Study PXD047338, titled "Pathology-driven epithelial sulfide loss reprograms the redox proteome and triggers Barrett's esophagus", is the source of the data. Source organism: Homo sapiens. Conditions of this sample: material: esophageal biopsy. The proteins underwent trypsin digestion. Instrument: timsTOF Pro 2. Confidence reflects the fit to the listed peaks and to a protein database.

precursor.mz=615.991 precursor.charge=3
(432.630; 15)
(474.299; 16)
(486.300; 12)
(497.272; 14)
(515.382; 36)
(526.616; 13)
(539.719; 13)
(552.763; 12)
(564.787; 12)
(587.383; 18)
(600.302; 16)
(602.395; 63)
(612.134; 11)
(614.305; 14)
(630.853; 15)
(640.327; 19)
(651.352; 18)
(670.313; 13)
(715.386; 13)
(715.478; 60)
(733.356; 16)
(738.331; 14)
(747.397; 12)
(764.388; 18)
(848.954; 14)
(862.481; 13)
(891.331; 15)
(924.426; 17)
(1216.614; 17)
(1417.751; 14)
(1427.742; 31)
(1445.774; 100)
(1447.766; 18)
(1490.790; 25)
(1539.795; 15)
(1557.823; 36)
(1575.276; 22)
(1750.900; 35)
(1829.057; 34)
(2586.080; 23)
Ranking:
1. NLEPLFETYLSVLRK, carrying an aluminium ion in place of three protons (+23.958 Da) at an undetermined site [40%]
Neutral mass: 1844.951 Da
Labelled peaks:
602.395 y5
715.478 y6 +L
640.327 y10++
497.272 y12+++ +PL